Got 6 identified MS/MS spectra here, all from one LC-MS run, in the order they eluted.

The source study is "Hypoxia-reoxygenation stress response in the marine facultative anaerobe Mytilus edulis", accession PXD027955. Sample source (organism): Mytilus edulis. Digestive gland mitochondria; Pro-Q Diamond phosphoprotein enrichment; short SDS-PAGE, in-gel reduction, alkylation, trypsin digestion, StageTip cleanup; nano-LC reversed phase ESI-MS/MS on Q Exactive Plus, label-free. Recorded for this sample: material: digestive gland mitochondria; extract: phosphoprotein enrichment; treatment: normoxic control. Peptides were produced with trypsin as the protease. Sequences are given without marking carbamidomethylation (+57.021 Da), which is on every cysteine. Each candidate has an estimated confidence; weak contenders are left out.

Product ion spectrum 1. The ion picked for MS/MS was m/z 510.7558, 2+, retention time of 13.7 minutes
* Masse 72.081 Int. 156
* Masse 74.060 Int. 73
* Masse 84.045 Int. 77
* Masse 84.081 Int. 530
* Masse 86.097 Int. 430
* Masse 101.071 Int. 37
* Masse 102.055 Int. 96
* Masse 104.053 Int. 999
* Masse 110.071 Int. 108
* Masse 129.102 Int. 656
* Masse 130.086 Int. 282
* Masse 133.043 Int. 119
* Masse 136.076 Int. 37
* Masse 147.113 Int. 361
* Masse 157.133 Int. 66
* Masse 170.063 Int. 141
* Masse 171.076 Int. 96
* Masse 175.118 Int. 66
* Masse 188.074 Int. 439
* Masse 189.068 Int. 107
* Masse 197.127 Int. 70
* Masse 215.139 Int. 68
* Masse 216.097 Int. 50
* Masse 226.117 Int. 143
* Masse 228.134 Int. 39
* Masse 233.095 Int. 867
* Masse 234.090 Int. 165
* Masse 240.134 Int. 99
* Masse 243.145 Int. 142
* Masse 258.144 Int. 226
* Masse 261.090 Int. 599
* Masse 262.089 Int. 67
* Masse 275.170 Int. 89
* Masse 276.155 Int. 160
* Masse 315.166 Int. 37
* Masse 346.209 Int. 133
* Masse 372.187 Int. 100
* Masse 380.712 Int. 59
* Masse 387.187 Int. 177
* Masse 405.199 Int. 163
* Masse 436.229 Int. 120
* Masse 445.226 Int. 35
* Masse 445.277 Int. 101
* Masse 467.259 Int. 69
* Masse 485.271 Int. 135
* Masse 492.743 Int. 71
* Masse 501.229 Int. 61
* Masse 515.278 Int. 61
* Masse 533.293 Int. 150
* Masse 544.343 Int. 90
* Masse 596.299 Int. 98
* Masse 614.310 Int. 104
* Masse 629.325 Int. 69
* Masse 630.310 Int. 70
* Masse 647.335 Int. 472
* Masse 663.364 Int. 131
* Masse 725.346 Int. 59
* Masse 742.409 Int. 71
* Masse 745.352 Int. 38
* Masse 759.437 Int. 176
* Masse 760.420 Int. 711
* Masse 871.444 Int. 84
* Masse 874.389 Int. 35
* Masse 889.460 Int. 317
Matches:
1. MEINKEEK, probability 0.99
Fragment matches:
* 84.045 = imm(E-18)
* 84.081 = imm(K-17)
* 86.097 = imm(L/I)
* 102.055 = imm(E)
* 104.053 = imm(M)
* 129.102 = y1-18
* 130.086 = y1-17
* 147.113 = y1
* 228.134 = int(IN)
* 233.095 = a2
* 243.145 = int(NK)
* 258.144 = y2-18
* 261.090 = b2
* 276.155 = y2
* 315.166 = y5-18^2
* 372.187 = int(NKE)
* 380.712 = y6^2
* 387.187 = y3-18
* 405.199 = y3
* 436.229 = y7-18^2
* 485.271 = int(EINK)
* 501.229 = int(NKEE)
* 515.278 = y4-18
* 533.293 = y4
* 629.325 = y5-18
* 630.310 = y5-17
* 647.335 = y5
* 742.409 = y6-18
* 745.352 = b6
* 760.420 = y6
* 871.444 = y7-18
* 874.389 = b7
* 889.460 = y7

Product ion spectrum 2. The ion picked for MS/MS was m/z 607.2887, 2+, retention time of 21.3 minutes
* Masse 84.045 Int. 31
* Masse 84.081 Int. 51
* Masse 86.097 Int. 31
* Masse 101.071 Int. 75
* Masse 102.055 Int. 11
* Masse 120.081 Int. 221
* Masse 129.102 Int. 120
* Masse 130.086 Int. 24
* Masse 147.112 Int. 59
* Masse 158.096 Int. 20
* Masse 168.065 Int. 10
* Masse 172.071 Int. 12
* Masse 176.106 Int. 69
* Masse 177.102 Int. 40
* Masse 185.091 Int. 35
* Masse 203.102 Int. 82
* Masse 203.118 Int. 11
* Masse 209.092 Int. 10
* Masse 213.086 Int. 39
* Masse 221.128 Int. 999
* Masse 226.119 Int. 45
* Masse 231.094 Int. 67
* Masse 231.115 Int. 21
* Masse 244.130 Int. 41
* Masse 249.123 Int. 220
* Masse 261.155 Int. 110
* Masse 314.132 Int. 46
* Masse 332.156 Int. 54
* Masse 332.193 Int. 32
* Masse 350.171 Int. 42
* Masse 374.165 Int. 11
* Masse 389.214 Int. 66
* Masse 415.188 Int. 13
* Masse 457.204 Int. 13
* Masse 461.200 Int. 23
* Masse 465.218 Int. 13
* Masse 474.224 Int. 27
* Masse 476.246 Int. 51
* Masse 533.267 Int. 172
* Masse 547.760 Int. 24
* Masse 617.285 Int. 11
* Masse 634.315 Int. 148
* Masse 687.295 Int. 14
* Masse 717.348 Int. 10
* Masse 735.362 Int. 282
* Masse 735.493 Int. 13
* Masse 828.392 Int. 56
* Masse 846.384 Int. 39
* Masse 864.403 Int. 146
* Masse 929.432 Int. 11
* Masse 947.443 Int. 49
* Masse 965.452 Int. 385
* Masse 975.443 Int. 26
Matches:
1. TFTETTGSGANK, probability 0.99
Fragment matches:
* 84.045 = imm(E-18)
* 84.081 = imm(K-17)
* 102.055 = imm(E)
* 120.081 = imm(F)
* 129.102 = y1-18
* 130.086 = y1-17
* 147.112 = y1
* 185.091 = int(TT-18)
* 203.102 = int(TT)
* 221.128 = a2
* 231.115 = b2-18
* 244.130 = y2-17
* 249.123 = b2
* 261.155 = y2
* 332.193 = y3
* 350.171 = b3
* 389.214 = y4
* 461.200 = b4-18
* 474.224 = y10-18^2
* 476.246 = y5
* 533.267 = y6
* 547.760 = y11-18^2
* 617.285 = y7-17
* 634.315 = y7
* 717.348 = y8-18
* 735.362 = y8
* 864.403 = y9
* 947.443 = y10-18
* 965.452 = y10

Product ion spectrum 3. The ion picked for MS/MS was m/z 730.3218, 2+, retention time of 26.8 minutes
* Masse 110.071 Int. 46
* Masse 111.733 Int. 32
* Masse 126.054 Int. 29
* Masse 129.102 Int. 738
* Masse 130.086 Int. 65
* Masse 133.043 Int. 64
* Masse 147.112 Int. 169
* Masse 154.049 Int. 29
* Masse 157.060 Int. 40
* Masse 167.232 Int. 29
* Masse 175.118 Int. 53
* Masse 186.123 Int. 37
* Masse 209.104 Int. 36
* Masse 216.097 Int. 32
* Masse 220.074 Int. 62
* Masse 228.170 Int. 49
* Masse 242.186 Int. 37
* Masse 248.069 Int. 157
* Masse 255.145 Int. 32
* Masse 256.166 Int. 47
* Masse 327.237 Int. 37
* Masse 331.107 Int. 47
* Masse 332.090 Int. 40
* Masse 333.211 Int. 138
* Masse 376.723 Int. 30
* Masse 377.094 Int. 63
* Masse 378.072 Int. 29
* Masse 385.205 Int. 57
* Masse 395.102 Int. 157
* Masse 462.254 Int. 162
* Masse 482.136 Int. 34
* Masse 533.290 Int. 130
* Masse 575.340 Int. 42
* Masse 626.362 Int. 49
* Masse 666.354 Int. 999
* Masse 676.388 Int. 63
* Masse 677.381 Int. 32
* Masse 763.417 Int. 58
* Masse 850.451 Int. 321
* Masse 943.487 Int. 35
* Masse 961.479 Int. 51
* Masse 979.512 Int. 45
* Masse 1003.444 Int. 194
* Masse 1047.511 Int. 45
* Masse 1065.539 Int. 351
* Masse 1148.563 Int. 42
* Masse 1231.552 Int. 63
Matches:
1. CSM[+15.9949]SQSSTIESVK, probability 0.99
Fragment matches:
* 129.102 = y1-18
* 130.086 = y1-17
* 133.043 = a1
* 147.112 = y1
* 220.074 = a2
* 228.170 = y2-18
* 248.069 = b2
* 331.107 = b3-64
* 333.211 = y3
* 377.094 = b3-18
* 395.102 = b3
* 462.254 = y4
* 482.136 = b4
* 575.340 = y5
* 676.388 = y6
* 763.417 = y7
* 850.451 = y8
* 961.479 = y9-17
* 1065.539 = y10

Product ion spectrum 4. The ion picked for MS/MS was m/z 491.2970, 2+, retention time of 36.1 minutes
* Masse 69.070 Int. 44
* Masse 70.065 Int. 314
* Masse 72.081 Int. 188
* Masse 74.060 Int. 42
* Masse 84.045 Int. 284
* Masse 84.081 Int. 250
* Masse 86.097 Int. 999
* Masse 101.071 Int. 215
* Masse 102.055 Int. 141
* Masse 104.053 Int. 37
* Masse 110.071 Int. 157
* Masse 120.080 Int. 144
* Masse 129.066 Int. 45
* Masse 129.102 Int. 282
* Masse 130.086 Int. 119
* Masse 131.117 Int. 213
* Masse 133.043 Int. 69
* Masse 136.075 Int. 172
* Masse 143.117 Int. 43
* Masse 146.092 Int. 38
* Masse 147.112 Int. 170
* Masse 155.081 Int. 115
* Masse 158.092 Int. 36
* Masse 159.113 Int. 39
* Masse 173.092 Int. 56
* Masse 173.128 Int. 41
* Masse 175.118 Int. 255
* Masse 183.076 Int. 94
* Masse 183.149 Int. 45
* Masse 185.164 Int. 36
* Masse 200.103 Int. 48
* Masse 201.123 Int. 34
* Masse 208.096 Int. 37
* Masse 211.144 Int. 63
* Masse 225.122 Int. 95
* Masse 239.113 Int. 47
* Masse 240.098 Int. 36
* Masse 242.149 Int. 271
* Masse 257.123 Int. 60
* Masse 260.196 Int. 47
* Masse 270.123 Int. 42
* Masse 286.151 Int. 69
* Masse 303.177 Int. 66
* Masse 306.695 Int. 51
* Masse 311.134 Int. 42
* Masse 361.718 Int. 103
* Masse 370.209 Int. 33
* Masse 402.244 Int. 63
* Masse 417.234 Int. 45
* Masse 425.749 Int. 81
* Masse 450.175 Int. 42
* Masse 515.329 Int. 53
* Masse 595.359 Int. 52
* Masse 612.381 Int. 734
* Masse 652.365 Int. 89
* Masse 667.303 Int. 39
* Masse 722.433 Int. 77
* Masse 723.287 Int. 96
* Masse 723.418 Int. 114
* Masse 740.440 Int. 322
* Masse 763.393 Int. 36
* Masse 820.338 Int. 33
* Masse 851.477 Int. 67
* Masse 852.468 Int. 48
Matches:
1. IQQPLVQR, probability 0.99
Fragment matches:
* 70.065 = imm(P)
* 72.081 = imm(V)
* 84.045 = imm(Q-17)
* 86.097 = imm(L/I)
* 101.071 = imm(Q)
* 158.092 = y1-17
* 175.118 = y1
* 183.149 = int(PL-28)
* 211.144 = int(PL)
* 225.122 = b2-17
* 242.149 = b2
* 257.123 = int(QQ)
* 286.151 = y2-17
* 303.177 = y2
* 306.695 = y5^2
* 370.209 = b3
* 402.244 = y3
* 515.329 = y4
* 595.359 = y5-17
* 612.381 = y5
* 723.418 = y6-17
* 740.440 = y6
* 851.477 = y7-17

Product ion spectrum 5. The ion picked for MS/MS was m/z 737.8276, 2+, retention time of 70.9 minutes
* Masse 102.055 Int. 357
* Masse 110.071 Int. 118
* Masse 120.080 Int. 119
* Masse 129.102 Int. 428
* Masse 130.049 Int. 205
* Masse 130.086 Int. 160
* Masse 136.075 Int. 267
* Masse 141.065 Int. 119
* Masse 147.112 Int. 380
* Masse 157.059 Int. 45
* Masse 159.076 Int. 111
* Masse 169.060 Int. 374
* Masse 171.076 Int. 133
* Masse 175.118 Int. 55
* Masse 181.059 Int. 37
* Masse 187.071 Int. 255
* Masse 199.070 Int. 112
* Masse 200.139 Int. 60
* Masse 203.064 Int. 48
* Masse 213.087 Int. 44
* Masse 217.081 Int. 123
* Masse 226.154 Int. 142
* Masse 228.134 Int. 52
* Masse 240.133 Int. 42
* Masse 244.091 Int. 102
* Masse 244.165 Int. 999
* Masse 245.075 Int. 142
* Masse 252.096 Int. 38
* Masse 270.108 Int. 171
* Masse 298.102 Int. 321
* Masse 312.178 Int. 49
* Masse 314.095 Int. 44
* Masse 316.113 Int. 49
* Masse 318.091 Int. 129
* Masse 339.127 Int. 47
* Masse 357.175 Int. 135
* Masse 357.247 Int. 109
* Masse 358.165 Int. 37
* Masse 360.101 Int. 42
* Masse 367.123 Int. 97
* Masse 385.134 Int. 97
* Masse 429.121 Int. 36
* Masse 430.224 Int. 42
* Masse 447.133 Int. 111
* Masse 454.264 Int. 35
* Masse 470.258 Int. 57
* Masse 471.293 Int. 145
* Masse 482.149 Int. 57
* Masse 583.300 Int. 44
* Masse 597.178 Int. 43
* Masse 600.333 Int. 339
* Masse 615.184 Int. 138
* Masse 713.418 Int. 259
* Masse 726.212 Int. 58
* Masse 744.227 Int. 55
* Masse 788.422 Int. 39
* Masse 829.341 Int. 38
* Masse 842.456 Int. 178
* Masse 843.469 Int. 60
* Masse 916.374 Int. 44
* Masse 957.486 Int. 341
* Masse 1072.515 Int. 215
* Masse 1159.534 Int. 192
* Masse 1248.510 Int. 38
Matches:
1. EGESDDEIENLPK, probability 0.99
Fragment matches:
* 102.055 = a1
* 129.102 = y1-18
* 130.086 = y1-17
* 147.112 = y1
* 159.076 = a2
* 169.060 = b2-18
* 187.071 = b2
* 199.070 = int(ES-18)
* 200.139 = int(NL-28)
* 203.064 = int(SD)
* 217.081 = int(ES)
* 226.154 = y2-18
* 228.134 = int(NL)
* 244.091 = int(EN)
* 244.165 = y2
* 245.075 = int(DE)
* 298.102 = b3-18
* 316.113 = b3
* 318.091 = int(SDD)
* 357.175 = int(IEN)
* 357.247 = y3
* 360.101 = int(DDE)
* 385.134 = b4-18
* 447.133 = int(ESDD)
* 454.264 = y4-17
* 470.258 = int(IENL)
* 471.293 = y4
* 583.300 = y5-17
* 600.333 = y5
* 615.184 = b6-18
* 713.418 = y6
* 744.227 = b7-18
* 842.456 = y7
* 957.486 = y8
* 1072.515 = y9
* 1159.534 = y10

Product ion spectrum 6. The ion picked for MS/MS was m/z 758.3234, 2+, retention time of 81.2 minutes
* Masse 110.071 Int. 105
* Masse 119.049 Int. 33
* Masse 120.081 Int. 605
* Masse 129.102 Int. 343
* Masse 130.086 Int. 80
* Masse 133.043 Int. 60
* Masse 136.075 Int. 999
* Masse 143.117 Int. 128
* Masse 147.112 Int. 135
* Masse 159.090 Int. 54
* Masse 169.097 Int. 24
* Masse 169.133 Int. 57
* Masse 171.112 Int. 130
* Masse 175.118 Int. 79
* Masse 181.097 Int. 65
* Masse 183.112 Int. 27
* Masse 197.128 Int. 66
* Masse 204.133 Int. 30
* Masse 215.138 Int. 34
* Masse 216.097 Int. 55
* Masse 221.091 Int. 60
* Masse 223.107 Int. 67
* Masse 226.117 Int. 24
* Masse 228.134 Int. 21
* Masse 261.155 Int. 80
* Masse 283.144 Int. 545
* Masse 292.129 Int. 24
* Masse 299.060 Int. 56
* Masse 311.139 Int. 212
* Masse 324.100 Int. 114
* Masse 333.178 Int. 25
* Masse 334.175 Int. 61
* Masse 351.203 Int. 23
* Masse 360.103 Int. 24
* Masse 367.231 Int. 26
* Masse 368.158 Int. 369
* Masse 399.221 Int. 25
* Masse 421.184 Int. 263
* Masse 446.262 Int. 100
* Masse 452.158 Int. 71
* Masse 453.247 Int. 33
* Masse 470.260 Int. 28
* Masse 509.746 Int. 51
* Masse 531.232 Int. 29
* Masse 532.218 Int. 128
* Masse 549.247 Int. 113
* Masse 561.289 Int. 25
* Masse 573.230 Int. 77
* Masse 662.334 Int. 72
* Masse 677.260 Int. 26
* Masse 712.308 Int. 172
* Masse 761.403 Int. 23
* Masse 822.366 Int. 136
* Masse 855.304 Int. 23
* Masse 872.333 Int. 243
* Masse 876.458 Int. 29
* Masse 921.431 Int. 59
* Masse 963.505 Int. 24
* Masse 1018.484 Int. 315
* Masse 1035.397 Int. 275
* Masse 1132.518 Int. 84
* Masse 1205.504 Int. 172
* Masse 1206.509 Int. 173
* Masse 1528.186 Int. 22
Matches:
1. FYGLYCYQCGGK, probability 0.99
Fragment matches:
* 120.081 = imm(F)
* 129.102 = y1-18
* 130.086 = y1-17
* 133.043 = imm(C(cam))
* 136.075 = imm(Y)
* 143.117 = int(GL-28)
* 147.112 = y1
* 171.112 = int(GL)
* 204.133 = y2
* 221.091 = int(YG)
* 261.155 = y3
* 283.144 = a2
* 292.129 = int(YQ)
* 311.139 = b2
* 324.100 = int(YC)
* 334.175 = int(YGL)
* 368.158 = b3
* 421.184 = y4
* 452.158 = int(CYQ)
* 532.218 = y5-17
* 549.247 = y5
* 712.308 = y6
* 855.304 = y7-17
* 872.333 = y7
* 1035.397 = y8
* 1205.504 = y10
* 1206.509 = y10 13C